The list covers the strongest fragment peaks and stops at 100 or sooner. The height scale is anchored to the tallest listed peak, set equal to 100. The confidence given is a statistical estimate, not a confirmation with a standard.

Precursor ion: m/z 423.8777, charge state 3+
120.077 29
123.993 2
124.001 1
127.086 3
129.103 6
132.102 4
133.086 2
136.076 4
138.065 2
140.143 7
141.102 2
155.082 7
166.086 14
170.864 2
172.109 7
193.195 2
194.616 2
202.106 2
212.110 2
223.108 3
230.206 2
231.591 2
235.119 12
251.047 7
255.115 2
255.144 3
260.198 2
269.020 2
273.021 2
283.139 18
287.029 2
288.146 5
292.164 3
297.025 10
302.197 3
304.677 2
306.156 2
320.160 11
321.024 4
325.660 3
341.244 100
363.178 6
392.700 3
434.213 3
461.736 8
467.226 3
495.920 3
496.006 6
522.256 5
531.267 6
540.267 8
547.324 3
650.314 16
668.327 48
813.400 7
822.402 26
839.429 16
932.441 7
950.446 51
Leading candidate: HPAPHQPGQPGF
Estimated confidence: 0.99
PTMs: none
Calculated monoisotopic mass: 1268.6051 Da
Precursor error: +4.9 ppm
Intensity explained: 39%
Backbone bonds with an ion: 9 of 11
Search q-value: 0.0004
Protein: Transducin-like enhancer protein 3 (TLE3, Q04726)
Residues: 7-18
Taxon: Homo sapiens
Identified fragments: 127.086: int(PG-CO) | 155.082: int(PG) | 166.086: y1 | 202.106: b4^2 | 223.108: y2 | 235.119: b2 | 283.139: int(QPG) | 288.146: b3-H2O | 306.156: b3 | 320.160: y3 | 325.660: b6-H2O^2 | 363.178: int(PHQ) | 434.213: y8^2 | 522.256: b5-H2O | 531.267: int(PAPHQ) | 540.267: b5 | 650.314: b6-H2O | 668.327: b6 | 822.402: b8 | 932.441: b9-H2O

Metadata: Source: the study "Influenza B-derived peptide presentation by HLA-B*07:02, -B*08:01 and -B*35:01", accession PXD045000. The origin of the sample is Homo sapiens. Recorded for this sample: strain: C1R.B*35:01; material: B-lymphoblastoid cells; genotype: transfected with HLA-B*35:01; treatment: uninfected; extract: HLA class I peptides immunopurified with W6/32 antibody; fraction: pool 9. The experiment did not involve protease digestion of the sample. Spectra from Q Exactive.